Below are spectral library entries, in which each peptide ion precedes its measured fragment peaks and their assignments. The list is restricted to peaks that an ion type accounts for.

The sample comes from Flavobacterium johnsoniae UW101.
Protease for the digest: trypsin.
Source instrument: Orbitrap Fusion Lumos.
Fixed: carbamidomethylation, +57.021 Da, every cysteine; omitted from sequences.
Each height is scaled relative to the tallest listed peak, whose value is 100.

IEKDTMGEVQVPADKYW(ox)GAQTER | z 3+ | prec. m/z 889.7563
175.1181,14.8(y1) 187.0702,8.8(int GE) 215.1379,19.3(a2) 228.1333,16.7(int VQ) 243.1333,13.7(b2)
244.1282,13.2(int KD) 284.1232,11.4(int PAD) 286.1380,8.5(int GEV) 318.1105,10.2(int MGE) 412.2176,21.1(int PADK)
414.1977,9.7(int GEVQ) 423.1964,20.0(y7-H2O^2+) 486.2548,11.4(b4) 575.2793,13.4(int PADKY) 661.3246,29.4(y6)
710.8301,10.2(y12-NH3^2+) 719.3361,21.8(y12^2+) 845.3857,36.7(y7-H2O) 863.3943,46.1(y7) 904.4013,9.3(b8)
1026.4579,42.1(y8) 1154.5496,36.0(y9) 1269.5782,15.2(y10) 1340.6096,12.6(y11) 1419.6520,16.1(y12-H2O)
1437.6644,100.0(y12)
ID confidence: 90%